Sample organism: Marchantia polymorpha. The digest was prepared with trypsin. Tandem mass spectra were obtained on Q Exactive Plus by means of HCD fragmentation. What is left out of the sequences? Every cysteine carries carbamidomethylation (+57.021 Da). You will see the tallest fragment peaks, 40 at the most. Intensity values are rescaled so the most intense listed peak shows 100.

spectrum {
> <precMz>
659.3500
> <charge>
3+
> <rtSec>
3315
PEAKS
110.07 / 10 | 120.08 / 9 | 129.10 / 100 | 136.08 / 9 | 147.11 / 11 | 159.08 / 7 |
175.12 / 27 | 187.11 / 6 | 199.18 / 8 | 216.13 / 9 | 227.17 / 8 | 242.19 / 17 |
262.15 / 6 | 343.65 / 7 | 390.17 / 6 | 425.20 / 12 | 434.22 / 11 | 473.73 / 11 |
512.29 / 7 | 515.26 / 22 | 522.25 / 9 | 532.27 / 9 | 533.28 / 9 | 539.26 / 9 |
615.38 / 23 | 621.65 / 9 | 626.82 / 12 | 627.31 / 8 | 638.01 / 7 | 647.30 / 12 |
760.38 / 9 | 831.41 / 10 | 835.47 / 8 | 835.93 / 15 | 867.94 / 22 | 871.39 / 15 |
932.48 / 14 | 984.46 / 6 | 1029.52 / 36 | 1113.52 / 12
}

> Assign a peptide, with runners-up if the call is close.
#1 LKM(ox)EITSKPTALDEIDR - 0.99

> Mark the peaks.
* 175.12 = y1
* 242.19 = b2
* 390.17 = int. M(ox)EI
* 515.26 = y9^2
* 532.27 = y4
* 621.65 = y16^3
* 638.01 = p-CH4SO^3
* 647.30 = y5
* 760.38 = y6
* 831.41 = y7
* 867.94 = y15^2
* 932.48 = y8
* 1029.52 = y9